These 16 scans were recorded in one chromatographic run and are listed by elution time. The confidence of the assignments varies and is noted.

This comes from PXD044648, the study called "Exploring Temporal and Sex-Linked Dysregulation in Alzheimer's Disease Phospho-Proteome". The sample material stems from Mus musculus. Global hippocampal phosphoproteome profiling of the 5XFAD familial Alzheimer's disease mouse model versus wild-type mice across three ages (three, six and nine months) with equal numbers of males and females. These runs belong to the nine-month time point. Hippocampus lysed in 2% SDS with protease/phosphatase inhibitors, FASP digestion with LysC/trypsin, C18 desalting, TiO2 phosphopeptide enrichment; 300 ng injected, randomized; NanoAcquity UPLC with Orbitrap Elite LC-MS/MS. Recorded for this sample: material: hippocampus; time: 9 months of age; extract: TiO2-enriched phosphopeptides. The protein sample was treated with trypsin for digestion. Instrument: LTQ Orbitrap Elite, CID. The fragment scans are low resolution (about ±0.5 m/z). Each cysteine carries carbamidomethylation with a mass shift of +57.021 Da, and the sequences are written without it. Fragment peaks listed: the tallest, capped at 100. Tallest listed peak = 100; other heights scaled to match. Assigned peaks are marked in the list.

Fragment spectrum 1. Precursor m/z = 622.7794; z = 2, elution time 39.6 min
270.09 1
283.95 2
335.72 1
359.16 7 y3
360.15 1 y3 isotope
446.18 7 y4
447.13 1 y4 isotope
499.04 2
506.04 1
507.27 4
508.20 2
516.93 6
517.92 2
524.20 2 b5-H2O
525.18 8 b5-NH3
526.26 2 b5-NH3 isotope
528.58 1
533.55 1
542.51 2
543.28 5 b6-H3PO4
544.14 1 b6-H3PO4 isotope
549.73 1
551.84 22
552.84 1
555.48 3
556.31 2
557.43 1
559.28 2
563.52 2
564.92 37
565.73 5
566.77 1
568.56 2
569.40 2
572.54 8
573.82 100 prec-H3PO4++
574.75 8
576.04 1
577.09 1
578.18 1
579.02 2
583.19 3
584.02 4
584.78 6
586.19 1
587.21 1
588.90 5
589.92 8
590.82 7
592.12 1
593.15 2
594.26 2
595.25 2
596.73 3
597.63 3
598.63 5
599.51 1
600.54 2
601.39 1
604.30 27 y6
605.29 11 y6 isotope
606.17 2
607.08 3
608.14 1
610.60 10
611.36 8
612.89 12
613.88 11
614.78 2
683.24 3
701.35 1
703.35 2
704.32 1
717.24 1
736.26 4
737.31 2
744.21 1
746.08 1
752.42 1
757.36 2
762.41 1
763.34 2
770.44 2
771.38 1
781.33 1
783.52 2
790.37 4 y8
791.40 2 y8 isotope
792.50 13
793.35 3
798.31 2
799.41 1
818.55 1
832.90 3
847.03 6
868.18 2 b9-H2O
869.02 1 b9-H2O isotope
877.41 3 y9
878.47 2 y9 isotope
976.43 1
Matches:
1. TS[Phospho]VSSVSASPSR (0.75)
2. T[Phospho]SVSSVSASPSR (0.15)

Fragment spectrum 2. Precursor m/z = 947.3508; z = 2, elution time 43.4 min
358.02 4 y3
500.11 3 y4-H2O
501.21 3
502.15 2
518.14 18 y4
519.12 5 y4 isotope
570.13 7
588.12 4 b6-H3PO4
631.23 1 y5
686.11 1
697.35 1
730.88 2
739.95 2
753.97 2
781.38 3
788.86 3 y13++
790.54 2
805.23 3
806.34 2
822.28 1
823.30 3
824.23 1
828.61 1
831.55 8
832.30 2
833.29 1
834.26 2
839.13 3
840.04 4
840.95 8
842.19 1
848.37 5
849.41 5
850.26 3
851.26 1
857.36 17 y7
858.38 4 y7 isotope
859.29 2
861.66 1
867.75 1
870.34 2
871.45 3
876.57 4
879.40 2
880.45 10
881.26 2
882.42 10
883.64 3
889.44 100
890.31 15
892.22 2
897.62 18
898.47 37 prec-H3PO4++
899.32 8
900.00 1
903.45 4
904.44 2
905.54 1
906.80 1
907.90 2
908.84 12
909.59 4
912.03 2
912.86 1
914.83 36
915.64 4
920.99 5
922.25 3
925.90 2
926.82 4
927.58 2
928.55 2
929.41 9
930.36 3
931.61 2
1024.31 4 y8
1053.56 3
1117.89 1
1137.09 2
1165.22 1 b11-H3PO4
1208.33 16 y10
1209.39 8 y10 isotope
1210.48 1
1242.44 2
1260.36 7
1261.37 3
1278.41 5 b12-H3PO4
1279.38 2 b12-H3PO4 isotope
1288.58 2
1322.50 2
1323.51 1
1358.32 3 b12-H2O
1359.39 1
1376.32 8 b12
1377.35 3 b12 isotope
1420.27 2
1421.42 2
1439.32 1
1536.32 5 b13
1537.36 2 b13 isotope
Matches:
1. SETS[Phospho]SNPSS[Phospho]PEICPNK (0.60)
2. SETSS[Phospho]NPSS[Phospho]PEICPNK (0.30)

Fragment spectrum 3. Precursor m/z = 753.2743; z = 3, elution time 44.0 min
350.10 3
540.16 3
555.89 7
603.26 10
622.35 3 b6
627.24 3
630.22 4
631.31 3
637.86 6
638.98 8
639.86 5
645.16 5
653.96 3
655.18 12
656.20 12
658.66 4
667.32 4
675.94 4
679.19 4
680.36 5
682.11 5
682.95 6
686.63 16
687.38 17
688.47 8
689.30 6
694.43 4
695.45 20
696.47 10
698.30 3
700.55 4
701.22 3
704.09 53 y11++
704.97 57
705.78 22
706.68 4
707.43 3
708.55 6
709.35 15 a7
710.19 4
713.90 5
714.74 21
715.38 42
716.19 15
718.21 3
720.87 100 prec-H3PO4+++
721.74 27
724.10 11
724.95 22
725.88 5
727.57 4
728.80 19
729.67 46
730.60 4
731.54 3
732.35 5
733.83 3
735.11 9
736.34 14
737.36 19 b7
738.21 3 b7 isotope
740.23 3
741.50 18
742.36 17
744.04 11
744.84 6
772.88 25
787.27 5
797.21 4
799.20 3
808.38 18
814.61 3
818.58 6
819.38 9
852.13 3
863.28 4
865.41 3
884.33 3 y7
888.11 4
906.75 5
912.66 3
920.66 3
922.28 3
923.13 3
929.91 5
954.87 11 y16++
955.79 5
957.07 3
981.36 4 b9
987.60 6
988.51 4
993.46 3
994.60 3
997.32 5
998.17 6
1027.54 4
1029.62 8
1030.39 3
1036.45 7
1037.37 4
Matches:
1. SVYSGQDDES[Phospho]PESS[Phospho]PEEQK (0.95)
2. SVYSGQDDES[Phospho]PES[Phospho]SPEEQK (0.05)

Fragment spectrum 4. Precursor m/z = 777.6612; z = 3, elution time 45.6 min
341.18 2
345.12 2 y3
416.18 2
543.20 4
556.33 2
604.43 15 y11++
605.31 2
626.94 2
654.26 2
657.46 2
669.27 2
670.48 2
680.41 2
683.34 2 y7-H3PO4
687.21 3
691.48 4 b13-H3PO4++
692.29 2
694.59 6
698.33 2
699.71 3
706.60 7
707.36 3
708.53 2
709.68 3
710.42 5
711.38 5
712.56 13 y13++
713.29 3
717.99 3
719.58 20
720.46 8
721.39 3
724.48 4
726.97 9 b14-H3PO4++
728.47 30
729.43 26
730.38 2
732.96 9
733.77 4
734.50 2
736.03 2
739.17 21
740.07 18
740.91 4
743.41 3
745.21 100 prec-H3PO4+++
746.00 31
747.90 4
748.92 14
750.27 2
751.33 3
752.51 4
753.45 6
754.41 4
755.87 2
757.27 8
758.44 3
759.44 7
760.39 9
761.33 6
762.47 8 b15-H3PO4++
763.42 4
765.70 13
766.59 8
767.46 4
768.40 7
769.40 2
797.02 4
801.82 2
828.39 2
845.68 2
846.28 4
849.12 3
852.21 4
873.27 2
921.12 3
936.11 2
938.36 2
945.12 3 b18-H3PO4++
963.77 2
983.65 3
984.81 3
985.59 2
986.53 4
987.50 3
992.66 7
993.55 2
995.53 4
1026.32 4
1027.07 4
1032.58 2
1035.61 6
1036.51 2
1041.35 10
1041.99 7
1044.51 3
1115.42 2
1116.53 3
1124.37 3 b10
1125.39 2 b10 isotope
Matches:
1. SS[Phospho]PKEEVASEPEEAAS[Phospho]PTTPK (0.50)
2. SSPKEEVAS[Phospho]EPEEAAS[Phospho]PTTPK (0.25)
3. S[Phospho]SPKEEVASEPEEAAS[Phospho]PTTPK (0.15)

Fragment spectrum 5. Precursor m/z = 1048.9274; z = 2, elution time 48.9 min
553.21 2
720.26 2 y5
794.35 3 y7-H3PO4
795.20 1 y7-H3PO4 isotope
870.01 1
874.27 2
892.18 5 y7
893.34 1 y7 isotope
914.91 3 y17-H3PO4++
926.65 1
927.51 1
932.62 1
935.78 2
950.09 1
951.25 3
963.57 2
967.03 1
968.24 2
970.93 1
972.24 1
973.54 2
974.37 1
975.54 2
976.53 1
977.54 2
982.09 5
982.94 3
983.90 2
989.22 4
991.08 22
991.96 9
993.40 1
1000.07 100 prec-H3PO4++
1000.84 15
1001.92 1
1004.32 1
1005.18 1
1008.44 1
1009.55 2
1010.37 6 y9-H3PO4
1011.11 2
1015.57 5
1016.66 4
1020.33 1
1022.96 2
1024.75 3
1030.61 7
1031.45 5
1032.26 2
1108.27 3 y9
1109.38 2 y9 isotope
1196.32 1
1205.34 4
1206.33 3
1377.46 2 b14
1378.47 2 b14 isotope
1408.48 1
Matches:
1. GLGQMTTNADTDGDS[Phospho]YKDK (0.98)

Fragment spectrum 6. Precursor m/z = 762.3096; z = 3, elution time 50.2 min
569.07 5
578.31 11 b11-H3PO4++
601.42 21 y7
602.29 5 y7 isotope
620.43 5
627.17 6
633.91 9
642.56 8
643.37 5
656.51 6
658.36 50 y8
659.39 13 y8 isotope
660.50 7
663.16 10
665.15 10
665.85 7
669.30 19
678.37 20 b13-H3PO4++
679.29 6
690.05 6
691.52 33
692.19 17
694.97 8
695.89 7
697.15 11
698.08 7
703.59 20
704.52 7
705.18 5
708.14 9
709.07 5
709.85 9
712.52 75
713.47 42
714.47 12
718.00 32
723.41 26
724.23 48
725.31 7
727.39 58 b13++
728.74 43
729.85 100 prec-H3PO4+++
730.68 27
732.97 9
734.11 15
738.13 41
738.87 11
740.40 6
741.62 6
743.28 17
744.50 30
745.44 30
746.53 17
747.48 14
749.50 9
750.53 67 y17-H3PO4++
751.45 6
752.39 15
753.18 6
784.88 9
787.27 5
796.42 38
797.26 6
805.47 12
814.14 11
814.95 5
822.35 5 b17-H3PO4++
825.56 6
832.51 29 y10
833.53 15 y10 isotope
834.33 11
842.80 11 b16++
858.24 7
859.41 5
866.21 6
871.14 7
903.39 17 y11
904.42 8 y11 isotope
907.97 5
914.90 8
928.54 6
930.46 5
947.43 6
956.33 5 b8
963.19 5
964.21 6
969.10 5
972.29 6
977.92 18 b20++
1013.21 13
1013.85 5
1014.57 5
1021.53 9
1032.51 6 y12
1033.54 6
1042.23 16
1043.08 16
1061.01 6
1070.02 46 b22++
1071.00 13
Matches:
1. NHPGS[Phospho]DTS[Phospho]PEAEASSGGGGVALK (0.60)
2. NHPGSDT[Phospho]S[Phospho]PEAEASSGGGGVALK (0.25)
3. NHPGS[Phospho]DT[Phospho]SPEAEASSGGGGVALK (0.15)

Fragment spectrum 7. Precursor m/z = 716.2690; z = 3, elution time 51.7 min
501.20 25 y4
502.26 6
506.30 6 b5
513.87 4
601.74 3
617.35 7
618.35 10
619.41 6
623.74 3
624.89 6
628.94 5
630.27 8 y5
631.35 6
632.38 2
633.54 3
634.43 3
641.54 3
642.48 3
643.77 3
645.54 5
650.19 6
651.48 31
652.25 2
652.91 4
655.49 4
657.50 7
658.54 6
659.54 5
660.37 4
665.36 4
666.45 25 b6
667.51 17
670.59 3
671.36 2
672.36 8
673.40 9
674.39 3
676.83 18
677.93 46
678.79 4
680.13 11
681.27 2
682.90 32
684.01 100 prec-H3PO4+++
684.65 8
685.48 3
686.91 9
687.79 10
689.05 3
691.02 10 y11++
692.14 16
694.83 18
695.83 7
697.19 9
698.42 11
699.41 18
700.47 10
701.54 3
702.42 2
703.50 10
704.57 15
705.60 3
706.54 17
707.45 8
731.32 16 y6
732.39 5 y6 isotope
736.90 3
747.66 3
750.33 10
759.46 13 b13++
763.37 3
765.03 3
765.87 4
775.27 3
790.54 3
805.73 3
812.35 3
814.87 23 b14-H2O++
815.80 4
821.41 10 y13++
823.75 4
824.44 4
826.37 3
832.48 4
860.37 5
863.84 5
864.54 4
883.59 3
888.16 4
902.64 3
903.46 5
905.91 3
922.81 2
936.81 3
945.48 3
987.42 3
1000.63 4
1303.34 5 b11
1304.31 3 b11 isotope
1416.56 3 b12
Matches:
1. SSPAYCTS[Phospho]S[Phospho]SDITEPEQK (0.35)
2. SSPAYCTS[Phospho]SS[Phospho]DITEPEQK (0.15)
3. SSPAYCT[Phospho]S[Phospho]SSDITEPEQK (0.10)
4. SSPAYCT[Phospho]SS[Phospho]SDITEPEQK (0.05)

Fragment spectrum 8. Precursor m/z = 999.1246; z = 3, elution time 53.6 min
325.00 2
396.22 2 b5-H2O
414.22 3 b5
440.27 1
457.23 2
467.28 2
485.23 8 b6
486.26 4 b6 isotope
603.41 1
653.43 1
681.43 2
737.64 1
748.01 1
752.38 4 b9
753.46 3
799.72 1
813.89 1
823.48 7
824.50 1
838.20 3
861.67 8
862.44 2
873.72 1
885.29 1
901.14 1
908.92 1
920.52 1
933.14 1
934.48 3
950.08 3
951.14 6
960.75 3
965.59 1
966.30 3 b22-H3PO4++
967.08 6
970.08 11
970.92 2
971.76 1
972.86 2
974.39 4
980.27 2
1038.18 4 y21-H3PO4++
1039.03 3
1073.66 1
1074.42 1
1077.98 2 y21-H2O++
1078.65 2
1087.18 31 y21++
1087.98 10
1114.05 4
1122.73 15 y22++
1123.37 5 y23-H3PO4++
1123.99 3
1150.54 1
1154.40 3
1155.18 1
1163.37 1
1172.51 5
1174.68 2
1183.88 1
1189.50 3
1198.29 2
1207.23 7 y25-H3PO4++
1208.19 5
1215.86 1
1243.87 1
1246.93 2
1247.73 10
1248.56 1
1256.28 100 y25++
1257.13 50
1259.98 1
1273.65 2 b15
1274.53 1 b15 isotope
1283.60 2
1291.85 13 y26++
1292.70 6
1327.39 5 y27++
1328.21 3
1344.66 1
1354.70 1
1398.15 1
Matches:
1. AEAAAAPAVAPGPAQPGHVS[Phospho]PTPATTS[Phospho]PGEK (0.65)
2. AEAAAAPAVAPGPAQPGHVS[Phospho]PTPAT[Phospho]TSPGEK (0.15)
3. AEAAAAPAVAPGPAQPGHVS[Phospho]PT[Phospho]PATTSPGEK (0.10)
4. AEAAAAPAVAPGPAQPGHVS[Phospho]PTPATT[Phospho]SPGEK (0.05)

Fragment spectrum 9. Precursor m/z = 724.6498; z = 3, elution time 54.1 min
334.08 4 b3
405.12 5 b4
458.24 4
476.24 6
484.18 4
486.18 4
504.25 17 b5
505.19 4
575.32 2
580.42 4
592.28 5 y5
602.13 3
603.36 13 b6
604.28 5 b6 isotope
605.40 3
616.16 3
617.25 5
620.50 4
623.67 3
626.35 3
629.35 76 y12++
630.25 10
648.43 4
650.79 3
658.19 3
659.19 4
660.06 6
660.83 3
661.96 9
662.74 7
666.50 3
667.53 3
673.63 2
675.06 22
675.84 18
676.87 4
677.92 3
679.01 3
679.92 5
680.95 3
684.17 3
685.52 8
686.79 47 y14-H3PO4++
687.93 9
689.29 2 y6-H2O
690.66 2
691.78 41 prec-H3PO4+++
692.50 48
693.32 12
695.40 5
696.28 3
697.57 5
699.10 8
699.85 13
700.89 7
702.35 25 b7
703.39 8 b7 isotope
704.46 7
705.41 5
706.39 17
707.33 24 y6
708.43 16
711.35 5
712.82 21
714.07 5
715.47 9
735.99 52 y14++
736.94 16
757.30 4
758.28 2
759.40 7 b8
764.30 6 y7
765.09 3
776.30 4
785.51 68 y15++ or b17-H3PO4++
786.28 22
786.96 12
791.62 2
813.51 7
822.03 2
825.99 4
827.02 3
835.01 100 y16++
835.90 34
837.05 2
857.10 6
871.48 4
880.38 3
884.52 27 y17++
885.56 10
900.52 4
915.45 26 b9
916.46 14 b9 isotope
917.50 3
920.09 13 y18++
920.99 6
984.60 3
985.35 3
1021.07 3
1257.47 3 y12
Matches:
1. FGEAVVVGRPGS[Phospho]GDGDSDQSR (0.98)

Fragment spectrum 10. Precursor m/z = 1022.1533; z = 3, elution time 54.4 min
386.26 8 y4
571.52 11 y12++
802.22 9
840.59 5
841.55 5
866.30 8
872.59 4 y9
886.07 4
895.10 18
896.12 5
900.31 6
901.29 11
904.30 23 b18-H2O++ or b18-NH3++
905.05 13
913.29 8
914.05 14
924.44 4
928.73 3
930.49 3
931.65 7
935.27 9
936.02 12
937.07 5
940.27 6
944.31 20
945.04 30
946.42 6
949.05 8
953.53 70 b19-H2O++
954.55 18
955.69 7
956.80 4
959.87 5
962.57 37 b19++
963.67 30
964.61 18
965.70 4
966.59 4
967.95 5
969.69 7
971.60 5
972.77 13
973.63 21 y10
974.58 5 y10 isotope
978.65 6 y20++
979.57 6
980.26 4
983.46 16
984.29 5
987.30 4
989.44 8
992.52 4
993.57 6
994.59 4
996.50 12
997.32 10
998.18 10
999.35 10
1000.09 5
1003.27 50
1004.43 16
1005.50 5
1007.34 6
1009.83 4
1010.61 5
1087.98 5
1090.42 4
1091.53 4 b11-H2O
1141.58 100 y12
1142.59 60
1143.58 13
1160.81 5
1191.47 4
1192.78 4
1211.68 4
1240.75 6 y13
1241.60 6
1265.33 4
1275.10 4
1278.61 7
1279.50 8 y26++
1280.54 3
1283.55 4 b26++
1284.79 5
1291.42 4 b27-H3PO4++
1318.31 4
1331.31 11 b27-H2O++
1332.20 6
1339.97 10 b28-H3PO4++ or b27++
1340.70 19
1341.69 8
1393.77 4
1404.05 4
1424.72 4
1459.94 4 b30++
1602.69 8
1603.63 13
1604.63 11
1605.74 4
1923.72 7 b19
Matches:
1. SAT[Phospho]PATDGRATPATEESTVPATQSSALPAAK (0.45)
2. S[Phospho]ATPATDGRATPATEESTVPATQSSALPAAK (0.35)
3. SATPATDGRAT[Phospho]PATEESTVPATQSSALPAAK (0.10)
4. SATPAT[Phospho]DGRATPATEESTVPATQSSALPAAK (0.05)

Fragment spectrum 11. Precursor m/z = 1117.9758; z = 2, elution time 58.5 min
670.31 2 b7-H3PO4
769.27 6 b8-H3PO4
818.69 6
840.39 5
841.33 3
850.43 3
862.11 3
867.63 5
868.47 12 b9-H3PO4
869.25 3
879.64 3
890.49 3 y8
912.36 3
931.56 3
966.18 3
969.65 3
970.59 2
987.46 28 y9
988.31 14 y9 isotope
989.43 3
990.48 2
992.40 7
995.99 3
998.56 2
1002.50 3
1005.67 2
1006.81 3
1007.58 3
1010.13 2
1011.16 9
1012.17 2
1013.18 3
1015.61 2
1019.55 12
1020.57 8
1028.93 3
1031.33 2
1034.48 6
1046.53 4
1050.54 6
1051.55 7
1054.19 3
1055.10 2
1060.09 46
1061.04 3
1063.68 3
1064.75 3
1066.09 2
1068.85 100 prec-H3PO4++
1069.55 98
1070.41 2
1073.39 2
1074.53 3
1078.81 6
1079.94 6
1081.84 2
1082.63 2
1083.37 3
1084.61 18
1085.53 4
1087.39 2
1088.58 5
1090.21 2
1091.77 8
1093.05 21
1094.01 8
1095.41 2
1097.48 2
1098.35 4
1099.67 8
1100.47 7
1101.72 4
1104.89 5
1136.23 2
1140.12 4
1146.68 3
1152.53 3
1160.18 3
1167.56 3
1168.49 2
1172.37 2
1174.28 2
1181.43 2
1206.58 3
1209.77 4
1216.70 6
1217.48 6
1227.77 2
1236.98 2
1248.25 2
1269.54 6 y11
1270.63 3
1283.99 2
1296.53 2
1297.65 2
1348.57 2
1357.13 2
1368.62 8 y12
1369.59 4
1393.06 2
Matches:
1. [Acetyl]-S[Phospho]SDTSPAVVTT[Phospho]PPPPSMPHK (0.40)
2. [Acetyl]-SS[Phospho]DTSPAVVTT[Phospho]PPPPSMPHK (0.15)
3. [Acetyl]-SSDTS[Phospho]PAVVTT[Phospho]PPPPSMPHK (0.10)
4. [Acetyl]-S[Phospho]SDTSPAVVT[Phospho]TPPPPSMPHK (0.10)

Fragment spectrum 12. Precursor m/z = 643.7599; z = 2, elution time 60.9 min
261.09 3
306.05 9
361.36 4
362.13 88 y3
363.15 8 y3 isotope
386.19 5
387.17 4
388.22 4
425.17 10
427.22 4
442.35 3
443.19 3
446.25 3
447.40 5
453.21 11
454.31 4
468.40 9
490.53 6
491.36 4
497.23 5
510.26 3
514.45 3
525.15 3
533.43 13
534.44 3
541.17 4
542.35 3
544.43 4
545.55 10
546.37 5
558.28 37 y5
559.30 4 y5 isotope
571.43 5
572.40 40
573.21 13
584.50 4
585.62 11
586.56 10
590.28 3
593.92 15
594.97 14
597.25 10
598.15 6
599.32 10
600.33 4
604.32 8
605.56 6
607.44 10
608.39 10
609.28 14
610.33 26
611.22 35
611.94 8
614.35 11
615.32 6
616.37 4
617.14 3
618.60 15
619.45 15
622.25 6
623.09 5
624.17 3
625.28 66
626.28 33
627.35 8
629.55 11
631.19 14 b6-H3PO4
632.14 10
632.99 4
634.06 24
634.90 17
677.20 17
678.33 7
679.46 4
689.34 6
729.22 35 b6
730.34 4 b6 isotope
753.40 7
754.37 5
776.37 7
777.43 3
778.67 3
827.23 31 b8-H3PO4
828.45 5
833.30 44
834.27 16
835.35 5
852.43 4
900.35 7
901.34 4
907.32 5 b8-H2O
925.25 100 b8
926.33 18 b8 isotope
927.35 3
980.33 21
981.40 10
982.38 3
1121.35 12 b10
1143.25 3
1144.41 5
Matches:
1. S[Phospho]PTS[Phospho]PVPVPVM[Oxidation] (0.60)
2. SPT[Phospho]S[Phospho]PVPVPVM[Oxidation] (0.20)
3. S[Phospho]PT[Phospho]SPVPVPVM[Oxidation] (0.15)

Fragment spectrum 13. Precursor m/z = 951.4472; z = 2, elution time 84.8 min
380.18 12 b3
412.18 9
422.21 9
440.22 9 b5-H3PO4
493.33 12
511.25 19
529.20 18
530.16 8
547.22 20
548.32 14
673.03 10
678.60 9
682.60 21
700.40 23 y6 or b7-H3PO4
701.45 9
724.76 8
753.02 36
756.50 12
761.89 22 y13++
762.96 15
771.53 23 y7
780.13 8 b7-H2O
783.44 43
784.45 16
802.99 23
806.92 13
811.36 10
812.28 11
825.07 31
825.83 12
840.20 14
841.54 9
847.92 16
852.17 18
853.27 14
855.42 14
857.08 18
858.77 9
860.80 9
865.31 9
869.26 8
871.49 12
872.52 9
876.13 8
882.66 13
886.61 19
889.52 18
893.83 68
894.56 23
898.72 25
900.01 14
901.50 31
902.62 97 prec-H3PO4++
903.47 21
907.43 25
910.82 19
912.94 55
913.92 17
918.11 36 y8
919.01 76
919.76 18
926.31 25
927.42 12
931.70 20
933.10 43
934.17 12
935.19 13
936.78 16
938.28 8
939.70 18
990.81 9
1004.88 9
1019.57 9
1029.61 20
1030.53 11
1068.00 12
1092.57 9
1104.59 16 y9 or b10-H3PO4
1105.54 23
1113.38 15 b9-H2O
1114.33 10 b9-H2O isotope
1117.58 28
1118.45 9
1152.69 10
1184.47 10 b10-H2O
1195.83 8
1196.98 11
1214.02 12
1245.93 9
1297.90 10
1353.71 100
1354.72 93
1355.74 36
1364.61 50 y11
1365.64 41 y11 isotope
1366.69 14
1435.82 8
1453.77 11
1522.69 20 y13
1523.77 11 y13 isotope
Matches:
1. S[Phospho]LVGTPYWM[Oxidation]APEVISR (0.90)

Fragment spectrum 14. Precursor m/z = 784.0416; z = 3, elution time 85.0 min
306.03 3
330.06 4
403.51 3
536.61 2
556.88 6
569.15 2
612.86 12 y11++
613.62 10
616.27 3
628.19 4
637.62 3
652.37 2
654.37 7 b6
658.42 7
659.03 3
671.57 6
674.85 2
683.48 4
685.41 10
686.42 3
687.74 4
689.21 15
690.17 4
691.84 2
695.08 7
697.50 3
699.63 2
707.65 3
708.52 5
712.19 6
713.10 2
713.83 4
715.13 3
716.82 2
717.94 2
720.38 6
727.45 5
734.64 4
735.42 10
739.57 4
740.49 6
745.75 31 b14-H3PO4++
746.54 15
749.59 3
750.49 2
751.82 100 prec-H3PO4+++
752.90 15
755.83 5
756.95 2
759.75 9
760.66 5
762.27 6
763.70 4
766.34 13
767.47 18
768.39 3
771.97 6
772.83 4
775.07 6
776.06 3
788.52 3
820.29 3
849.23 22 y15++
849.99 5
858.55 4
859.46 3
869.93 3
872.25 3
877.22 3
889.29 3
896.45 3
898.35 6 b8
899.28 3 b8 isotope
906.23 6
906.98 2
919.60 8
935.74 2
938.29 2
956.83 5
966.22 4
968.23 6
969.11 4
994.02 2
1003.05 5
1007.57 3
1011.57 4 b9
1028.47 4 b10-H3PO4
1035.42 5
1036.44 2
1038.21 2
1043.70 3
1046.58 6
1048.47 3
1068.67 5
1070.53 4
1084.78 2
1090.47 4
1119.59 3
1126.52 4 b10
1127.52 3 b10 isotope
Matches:
1. IGS[Phospho]TTNPFLDIPHDPNAAVYK (0.60)
2. IGST[Phospho]TNPFLDIPHDPNAAVYK (0.30)
3. IGSTT[Phospho]NPFLDIPHDPNAAVYK (0.10)

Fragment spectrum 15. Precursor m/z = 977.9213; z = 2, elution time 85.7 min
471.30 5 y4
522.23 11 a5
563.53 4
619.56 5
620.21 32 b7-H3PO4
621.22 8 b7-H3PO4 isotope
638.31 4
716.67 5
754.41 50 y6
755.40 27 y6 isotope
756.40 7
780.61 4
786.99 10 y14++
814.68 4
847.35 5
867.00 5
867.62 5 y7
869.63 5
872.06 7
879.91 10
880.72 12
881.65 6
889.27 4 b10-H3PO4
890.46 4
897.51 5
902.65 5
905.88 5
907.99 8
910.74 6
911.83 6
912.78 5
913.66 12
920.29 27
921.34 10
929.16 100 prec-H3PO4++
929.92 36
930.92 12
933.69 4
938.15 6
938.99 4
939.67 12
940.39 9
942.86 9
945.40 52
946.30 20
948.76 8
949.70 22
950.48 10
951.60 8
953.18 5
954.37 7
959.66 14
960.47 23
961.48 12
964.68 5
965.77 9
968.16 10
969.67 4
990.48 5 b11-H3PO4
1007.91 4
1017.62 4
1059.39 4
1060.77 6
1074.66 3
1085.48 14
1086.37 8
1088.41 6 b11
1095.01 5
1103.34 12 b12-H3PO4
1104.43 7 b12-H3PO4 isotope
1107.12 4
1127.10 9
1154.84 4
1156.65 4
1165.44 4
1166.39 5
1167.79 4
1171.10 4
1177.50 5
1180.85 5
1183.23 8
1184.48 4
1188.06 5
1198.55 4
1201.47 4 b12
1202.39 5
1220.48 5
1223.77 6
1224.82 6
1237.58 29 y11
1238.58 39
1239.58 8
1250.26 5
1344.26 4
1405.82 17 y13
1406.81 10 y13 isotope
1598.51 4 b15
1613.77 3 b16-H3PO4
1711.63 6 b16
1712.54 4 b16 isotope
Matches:
1. SGS[Phospho]AS[Phospho]PAPGDTLPWNLPK (0.45)
2. S[Phospho]GSAS[Phospho]PAPGDTLPWNLPK (0.45)
3. S[Phospho]GS[Phospho]ASPAPGDTLPWNLPK (0.05)

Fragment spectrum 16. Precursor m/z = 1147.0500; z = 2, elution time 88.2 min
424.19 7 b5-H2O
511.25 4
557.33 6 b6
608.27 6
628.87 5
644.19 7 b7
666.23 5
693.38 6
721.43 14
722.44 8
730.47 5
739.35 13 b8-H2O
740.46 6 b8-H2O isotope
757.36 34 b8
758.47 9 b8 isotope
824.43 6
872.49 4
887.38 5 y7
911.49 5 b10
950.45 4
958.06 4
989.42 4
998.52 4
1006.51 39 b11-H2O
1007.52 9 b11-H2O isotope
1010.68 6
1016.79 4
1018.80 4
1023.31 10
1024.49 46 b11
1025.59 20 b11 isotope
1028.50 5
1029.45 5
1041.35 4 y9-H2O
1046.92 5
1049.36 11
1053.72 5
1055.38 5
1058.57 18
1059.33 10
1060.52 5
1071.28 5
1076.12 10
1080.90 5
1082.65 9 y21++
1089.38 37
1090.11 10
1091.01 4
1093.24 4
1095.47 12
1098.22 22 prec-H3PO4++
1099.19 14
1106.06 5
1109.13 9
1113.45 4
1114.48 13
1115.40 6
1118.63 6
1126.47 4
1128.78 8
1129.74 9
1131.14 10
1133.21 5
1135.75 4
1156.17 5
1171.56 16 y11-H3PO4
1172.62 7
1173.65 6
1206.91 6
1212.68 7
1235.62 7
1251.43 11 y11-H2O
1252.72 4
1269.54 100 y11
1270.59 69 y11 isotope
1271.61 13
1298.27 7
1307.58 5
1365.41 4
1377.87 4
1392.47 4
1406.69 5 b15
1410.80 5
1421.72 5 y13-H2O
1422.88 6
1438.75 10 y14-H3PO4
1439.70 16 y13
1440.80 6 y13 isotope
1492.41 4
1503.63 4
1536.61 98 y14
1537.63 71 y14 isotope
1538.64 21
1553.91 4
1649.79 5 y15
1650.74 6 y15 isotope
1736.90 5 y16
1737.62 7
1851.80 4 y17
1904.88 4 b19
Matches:
1. EAGALDSLPGIPLATS[Phospho]SEDLEK (0.60)
2. EAGALDSLPGIPLATSS[Phospho]EDLEK (0.35)